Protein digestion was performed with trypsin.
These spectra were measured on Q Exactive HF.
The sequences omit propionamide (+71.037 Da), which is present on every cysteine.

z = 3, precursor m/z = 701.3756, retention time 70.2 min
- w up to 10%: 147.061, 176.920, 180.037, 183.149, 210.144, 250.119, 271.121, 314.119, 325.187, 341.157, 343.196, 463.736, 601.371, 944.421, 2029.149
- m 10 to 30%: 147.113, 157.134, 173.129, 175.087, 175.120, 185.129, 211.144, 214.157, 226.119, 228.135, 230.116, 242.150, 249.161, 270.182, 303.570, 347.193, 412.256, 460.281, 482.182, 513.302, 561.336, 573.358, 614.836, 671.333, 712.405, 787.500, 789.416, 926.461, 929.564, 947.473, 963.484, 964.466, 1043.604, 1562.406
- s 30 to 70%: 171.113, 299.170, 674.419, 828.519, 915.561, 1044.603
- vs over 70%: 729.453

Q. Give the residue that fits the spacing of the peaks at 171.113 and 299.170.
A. The peaks are 128.057 apart, matching glutamine (Q) with residue mass 128.059.

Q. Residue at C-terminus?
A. K = lysine.

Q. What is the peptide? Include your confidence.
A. AVQLTQAMDTNTVGVLLAEK, 99%

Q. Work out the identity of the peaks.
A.
y1	147.113
b2	171.113
GVL internal	270.182
b3	299.170
QLT-H2O internal	325.187
QLT internal	343.196
y3	347.193
b4	412.256
y4	460.281
b5	513.302
y5	573.358
b7	712.405
y7	729.453
y8	828.519
y9	929.564
y10	1043.604

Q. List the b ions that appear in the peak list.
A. b2, b3, b4, b5 and b7.

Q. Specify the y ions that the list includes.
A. y1, y3, y4, y5, y7, y8, y9 and y10.